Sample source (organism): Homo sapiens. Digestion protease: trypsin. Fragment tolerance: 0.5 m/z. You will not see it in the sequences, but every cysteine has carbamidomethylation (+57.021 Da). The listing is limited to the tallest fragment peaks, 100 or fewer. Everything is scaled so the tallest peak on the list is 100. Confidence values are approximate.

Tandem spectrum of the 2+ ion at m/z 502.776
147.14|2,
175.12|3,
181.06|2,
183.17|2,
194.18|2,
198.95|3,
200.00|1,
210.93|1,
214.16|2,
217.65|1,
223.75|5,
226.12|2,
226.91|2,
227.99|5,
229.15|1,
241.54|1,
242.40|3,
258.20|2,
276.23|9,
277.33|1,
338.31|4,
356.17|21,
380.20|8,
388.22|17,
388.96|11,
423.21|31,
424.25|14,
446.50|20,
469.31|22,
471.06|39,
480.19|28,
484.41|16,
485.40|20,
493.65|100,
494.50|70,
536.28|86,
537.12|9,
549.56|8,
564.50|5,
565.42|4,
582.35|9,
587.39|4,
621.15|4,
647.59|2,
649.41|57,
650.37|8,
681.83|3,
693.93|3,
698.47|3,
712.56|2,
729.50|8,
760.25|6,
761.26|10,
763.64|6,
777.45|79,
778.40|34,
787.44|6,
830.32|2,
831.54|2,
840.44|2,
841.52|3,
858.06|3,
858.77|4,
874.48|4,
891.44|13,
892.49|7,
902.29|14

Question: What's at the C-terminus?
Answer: K = lysine.

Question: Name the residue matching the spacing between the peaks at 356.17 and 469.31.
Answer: Gap of 113.14 observed, consistent with residue mass 113.08 for leucine or isoleucine (L/I).

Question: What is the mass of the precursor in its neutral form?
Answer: 1003.537 Da, the result of (m/z minus 1.00728) times 2.

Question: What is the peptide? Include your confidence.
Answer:
1) INQILM(+15.99)EK | 0.99

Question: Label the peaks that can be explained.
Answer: parent-H2O(2+) = 493.65, y4 = 536.28, y6 = 777.45, y5 = 649.41, y6 isotope = 778.40, y3 = 423.21, b4 = 469.31, b3 = 356.17, y7(2+) = 446.50, y7 = 891.44, b5 = 582.35, y2 = 276.23, y4 isotope = 537.12, y5 isotope = 650.37, b6 = 729.50, y7 isotope = 892.49, b5-H2O = 564.50, b3-H2O = 338.31, y7-NH3 = 874.48, b7-NH3 = 841.52, y1 = 147.14, b7-H2O = 840.44

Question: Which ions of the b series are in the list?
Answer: b3, b4, b5 and b6.

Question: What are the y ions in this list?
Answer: y1, y2, y3, y4, y5, y6 and y7.